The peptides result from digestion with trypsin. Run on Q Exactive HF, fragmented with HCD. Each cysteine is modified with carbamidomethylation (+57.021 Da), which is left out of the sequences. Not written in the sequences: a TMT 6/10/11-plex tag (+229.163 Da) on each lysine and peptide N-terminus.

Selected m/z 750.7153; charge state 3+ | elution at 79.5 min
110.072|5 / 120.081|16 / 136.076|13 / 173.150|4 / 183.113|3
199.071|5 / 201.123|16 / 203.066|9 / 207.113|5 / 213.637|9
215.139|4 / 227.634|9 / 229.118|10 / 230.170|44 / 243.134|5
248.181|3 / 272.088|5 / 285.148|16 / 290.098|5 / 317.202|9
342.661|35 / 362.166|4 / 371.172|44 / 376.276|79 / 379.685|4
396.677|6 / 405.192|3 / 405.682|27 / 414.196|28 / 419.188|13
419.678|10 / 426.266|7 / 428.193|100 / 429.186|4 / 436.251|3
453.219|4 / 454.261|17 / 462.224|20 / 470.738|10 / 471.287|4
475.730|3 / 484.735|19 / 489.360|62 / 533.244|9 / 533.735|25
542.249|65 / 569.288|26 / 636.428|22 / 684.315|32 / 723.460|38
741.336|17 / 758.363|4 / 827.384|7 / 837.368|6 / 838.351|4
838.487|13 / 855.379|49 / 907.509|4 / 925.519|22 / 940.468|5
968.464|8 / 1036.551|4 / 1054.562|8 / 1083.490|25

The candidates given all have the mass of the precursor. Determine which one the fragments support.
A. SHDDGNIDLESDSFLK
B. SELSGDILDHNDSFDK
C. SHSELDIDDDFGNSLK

The answer is A. b and y ions with a match: 22 for A, 2 for B and 5 for C.

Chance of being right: 99%
Marked peaks: 110.072 imm H | 120.081 imm F | 201.123 int(ID-CO) | 203.066 int(SD) | 215.139 int(LE-CO) | 227.634 b(2)²⁺ | 229.118 int(ID) | 230.170 tag ion | 243.134 int(LE) | 272.088 int(SDS-H2O) | 285.148 b(3)²⁺ | 290.098 int(SDS) | 317.202 b(1) | 342.661 b(4)²⁺ | 362.166 b(5)-H2O²⁺ | 371.172 b(5)²⁺ | 376.276 y(1) | 419.188 b(6)-H2O²⁺ | 419.678 b(6)-NH3²⁺ | 426.266 a(2) | 428.193 b(6)²⁺ | 436.251 b(2)-H2O | 454.261 b(2) | 475.730 b(7)-H2O²⁺ | 484.735 b(7)²⁺ | 489.360 y(2) | 533.244 b(8)-H2O²⁺ | 533.735 b(8)-NH3²⁺ | 542.249 b(8)²⁺ | 569.288 b(3) | 636.428 y(3) | 684.315 b(4) | 723.460 y(4) | 741.336 b(5) | 827.384 a(6) | 837.368 b(6)-H2O | 838.351 b(6)-NH3 | 838.487 y(5) | 855.379 b(6) | 907.509 y(6)-H2O | 925.519 y(6) | 940.468 a(7) | 968.464 b(7) | 1036.551 y(7)-H2O | 1054.562 y(7) | 1083.490 b(8)